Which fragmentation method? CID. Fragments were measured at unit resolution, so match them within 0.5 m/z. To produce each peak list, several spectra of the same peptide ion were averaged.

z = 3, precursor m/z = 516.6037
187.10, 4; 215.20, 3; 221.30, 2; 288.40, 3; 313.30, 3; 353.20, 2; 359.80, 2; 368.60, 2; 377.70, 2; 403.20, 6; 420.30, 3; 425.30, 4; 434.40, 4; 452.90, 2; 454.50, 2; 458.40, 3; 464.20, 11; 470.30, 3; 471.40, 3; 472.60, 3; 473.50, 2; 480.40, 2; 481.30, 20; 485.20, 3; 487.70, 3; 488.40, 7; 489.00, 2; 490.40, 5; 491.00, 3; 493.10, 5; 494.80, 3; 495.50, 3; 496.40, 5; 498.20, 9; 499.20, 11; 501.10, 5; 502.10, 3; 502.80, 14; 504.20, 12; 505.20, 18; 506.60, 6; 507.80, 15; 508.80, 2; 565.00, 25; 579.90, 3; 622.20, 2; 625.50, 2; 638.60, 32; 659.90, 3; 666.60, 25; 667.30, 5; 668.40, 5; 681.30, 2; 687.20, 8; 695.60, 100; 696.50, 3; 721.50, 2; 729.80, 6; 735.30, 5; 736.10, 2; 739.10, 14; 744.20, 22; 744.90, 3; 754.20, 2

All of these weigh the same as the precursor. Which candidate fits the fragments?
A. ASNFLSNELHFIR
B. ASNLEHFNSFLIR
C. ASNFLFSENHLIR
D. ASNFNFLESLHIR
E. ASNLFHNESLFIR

D

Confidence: 99%
Assignments: 695.60 = y11^2 | 638.60 = y10^2 | 565.00 = y9^2 | 507.80 = y8^2 | 739.10 = y12^2 | 464.20 = y11^3 | 687.20 = b12^2 or y11-NH3^2 | 425.30 = y3 | 434.40 = y7^2 | 625.50 = y5 | 681.30 = b6